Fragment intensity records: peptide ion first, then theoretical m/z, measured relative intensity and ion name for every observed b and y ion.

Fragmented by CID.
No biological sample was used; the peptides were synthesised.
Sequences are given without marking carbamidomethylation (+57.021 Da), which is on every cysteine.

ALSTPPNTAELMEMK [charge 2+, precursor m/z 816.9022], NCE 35
278.153 (rel. 1) = y2; 373.208 (rel. 2) = b4; 407.196 (rel. 2) = y3; 533.749 (rel. 1) = y9(2+); 538.236 (rel. 2) = y4; 567.314 (rel. 2) = b6; 582.275 (rel. 1) = y10(2+); 630.802 (rel. 100) = y11(2+); 651.320 (rel. 3) = y5; 681.357 (rel. 17) = b7;
724.842 (rel. 11) = y13(2+); 780.363 (rel. 4) = y6; 781.384 (rel. 6) = y14(2+); 782.404 (rel. 2) = b8; 851.400 (rel. 2) = y7; 952.448 (rel. 2) = y8; 982.484 (rel. 2) = b10; 1095.568 (rel. 1) = b11; 1163.543 (rel. 5) = y10; 1226.609 (rel. 1) = b12;
1260.596 (rel. 53) = y11; 1355.651 (rel. 2) = b13; 1361.644 (rel. 2) = y12; 1448.676 (rel. 2) = y13; 1486.692 (rel. 2) = b14

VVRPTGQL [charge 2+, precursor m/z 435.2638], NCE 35
132.102 (rel. 6) = y1; 199.144 (rel. 16) = b2; 260.160 (rel. 2) = y2; 317.182 (rel. 3) = y3; 355.245 (rel. 76) = b3; 369.716 (rel. 100) = b7(2+); 385.730 (rel. 1) = y7(2+); 418.230 (rel. 4) = y4; 515.282 (rel. 50) = y5; 553.346 (rel. 9) = b5;
610.367 (rel. 6) = b6; 671.383 (rel. 39) = y6; 738.426 (rel. 40) = b7; 770.452 (rel. 2) = y7

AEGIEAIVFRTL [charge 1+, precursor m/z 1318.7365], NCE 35
500.235 (rel. 1) = b5; 536.319 (rel. 2) = y4; 571.272 (rel. 3) = b6; 635.388 (rel. 2) = y5; 684.356 (rel. 4) = b7; 748.472 (rel. 2) = y6; 783.425 (rel. 3) = b8; 819.509 (rel. 51) = y7; 930.493 (rel. 3) = b9; 948.551 (rel. 2) = y8;
1061.635 (rel. 2) = y9; 1086.594 (rel. 21) = b10; 1118.657 (rel. 100) = y10; 1187.642 (rel. 15) = b11; 1247.699 (rel. 2) = y11

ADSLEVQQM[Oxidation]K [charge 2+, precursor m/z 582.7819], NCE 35
274.103 (rel. 4) = b3; 294.148 (rel. 29) = y2; 387.187 (rel. 11) = b4; 389.692 (rel. 4) = y6(2+); 422.207 (rel. 50) = y3; 489.750 (rel. 18) = y8(2+); 516.230 (rel. 21) = b5; 547.263 (rel. 11) = y9(2+); 550.265 (rel. 79) = y4; 615.298 (rel. 18) = b6;
649.334 (rel. 36) = y5; 743.357 (rel. 100) = b7; 778.376 (rel. 50) = y6; 871.416 (rel. 71) = b8; 891.460 (rel. 4) = y7; 978.492 (rel. 4) = y8; 1018.451 (rel. 14) = b9

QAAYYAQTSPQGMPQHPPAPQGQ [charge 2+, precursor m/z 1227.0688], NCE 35
429.209 (rel. 9) = y4; 597.299 (rel. 3) = y6; 668.304 (rel. 3) = b6; 694.352 (rel. 26) = y7; 735.351 (rel. 2) = y14(2+); 778.867 (rel. 2) = y15(2+); 796.362 (rel. 3) = b7; 831.411 (rel. 7) = y8; 880.396 (rel. 8) = b16(2+); 893.420 (rel. 2) = y17(2+);
897.410 (rel. 3) = b8; 928.939 (rel. 3) = y18(2+); 984.442 (rel. 8) = b9; 1010.471 (rel. 5) = y19(2+); 1056.522 (rel. 100) = y10; 1092.002 (rel. 5) = y20(2+); 1125.523 (rel. 4) = b21(2+); 1127.521 (rel. 3) = y21(2+); 1154.034 (rel. 4) = b22(2+); 1187.563 (rel. 7) = y11;
1209.553 (rel. 12) = b11; 1244.584 (rel. 14) = y12; 1266.575 (rel. 3) = b12; 1372.643 (rel. 1) = y13; 1397.615 (rel. 20) = b13; 1469.695 (rel. 63) = y14; 1556.727 (rel. 26) = y15; 1622.727 (rel. 2) = b15; 1657.775 (rel. 14) = y16; 1759.786 (rel. 4) = b16;
1785.834 (rel. 5) = y17; 1856.871 (rel. 6) = y18

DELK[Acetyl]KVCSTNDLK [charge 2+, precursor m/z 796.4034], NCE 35
245.077 (rel. 8) = b2; 260.197 (rel. 20) = y2; 358.161 (rel. 12) = b3; 375.224 (rel. 13) = y3; 468.726 (rel. 1) = y8(2+); 489.267 (rel. 5) = y4; 528.266 (rel. 26) = b4; 532.774 (rel. 3) = y9(2+); 590.314 (rel. 9) = y5; 609.295 (rel. 2) = b10(2+);
617.827 (rel. 31) = y10(2+); 656.361 (rel. 7) = b5; 666.809 (rel. 8) = b11(2+); 674.369 (rel. 57) = y11(2+); 677.346 (rel. 31) = y6; 723.351 (rel. 2) = b12(2+); 738.890 (rel. 63) = y12(2+); 755.430 (rel. 50) = b6; 837.377 (rel. 82) = y7; 915.460 (rel. 21) = b7;
936.445 (rel. 100) = y8; 1002.492 (rel. 4) = b8; 1064.541 (rel. 88) = y9; 1103.540 (rel. 4) = b9; 1217.583 (rel. 8) = b10; 1234.646 (rel. 16) = y10; 1332.610 (rel. 68) = b11; 1347.730 (rel. 2) = y11; 1445.694 (rel. 11) = b12

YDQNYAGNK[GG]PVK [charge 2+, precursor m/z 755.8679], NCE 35
279.098 (rel. 4) = b2; 343.234 (rel. 41) = y3; 378.722 (rel. 1) = y6(2+); 407.156 (rel. 7) = b3; 414.240 (rel. 6) = y7(2+); 495.772 (rel. 2) = y8(2+); 521.199 (rel. 13) = b4; 552.793 (rel. 3) = y9(2+); 585.372 (rel. 21) = y4; 616.823 (rel. 19) = y10(2+);
633.281 (rel. 2) = b10(2+); 674.336 (rel. 12) = y11(2+); 682.815 (rel. 4) = b11(2+); 684.262 (rel. 30) = b5; 699.415 (rel. 39) = y5; 812.321 (rel. 2) = b7; 827.473 (rel. 100) = y7; 926.364 (rel. 4) = b8; 990.537 (rel. 35) = y8; 1104.580 (rel. 26) = y9;
1168.502 (rel. 27) = b9; 1232.638 (rel. 2) = y10; 1347.665 (rel. 3) = y11; 1364.623 (rel. 12) = b11

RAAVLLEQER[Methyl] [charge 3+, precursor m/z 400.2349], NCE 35
189.135 (rel. 6) = y1; 199.629 (rel. 1) = b4(2+); 223.622 (rel. 7) = y3(2+); 256.171 (rel. 9) = b5(2+); 288.143 (rel. 24) = y4(2+); 299.183 (rel. 3) = b3; 312.713 (rel. 69) = b6(2+); 318.177 (rel. 16) = y2; 344.685 (rel. 47) = y5(2+); 377.235 (rel. 76) = b7(2+);
441.264 (rel. 10) = b8(2+); 446.236 (rel. 61) = y3; 486.280 (rel. 1) = y8(2+); 505.785 (rel. 6) = b9(2+); 511.335 (rel. 100) = b5; 575.278 (rel. 70) = y4; 624.419 (rel. 31) = b6; 688.362 (rel. 13) = y5; 753.462 (rel. 4) = b7

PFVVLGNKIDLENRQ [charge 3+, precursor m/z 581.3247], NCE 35
245.128 (rel. 18) = b2; 344.197 (rel. 16) = b3; 417.220 (rel. 8) = y3; 428.258 (rel. 1) = b8(2+); 443.265 (rel. 12) = b4; 444.233 (rel. 5) = y7(2+); 484.800 (rel. 4) = b9(2+); 508.280 (rel. 4) = y8(2+); 542.313 (rel. 9) = b10(2+); 546.263 (rel. 8) = y4;
556.349 (rel. 14) = b5; 565.302 (rel. 5) = y9(2+); 593.812 (rel. 30) = y10(2+); 598.856 (rel. 2) = b11(2+); 613.371 (rel. 2) = b6; 650.354 (rel. 49) = y11(2+); 659.347 (rel. 9) = y5; 663.377 (rel. 2) = b12(2+); 699.889 (rel. 68) = y12(2+); 727.414 (rel. 1) = b7;
749.423 (rel. 100) = y13(2+); 774.374 (rel. 18) = y6; 798.449 (rel. 7) = b14(2+); 822.957 (rel. 20) = y14(2+); 855.509 (rel. 5) = b8; 887.458 (rel. 5) = y7

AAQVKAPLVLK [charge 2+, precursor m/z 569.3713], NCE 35
260.197 (rel. 24) = y2; 271.140 (rel. 47) = b3; 333.700 (rel. 1) = b7(2+); 359.265 (rel. 9) = y3; 370.208 (rel. 30) = b4; 384.771 (rel. 1) = y7(2+); 390.242 (rel. 2) = b8(2+); 434.305 (rel. 3) = y8(2+); 439.777 (rel. 6) = b9(2+); 472.349 (rel. 2) = y4;
496.319 (rel. 2) = b10(2+); 498.303 (rel. 32) = b5; 533.853 (rel. 25) = y10(2+); 640.439 (rel. 90) = y6; 666.393 (rel. 1) = b7; 768.534 (rel. 100) = y7; 779.477 (rel. 13) = b8; 867.603 (rel. 49) = y8; 878.546 (rel. 52) = b9; 991.630 (rel. 31) = b10;
995.661 (rel. 3) = y9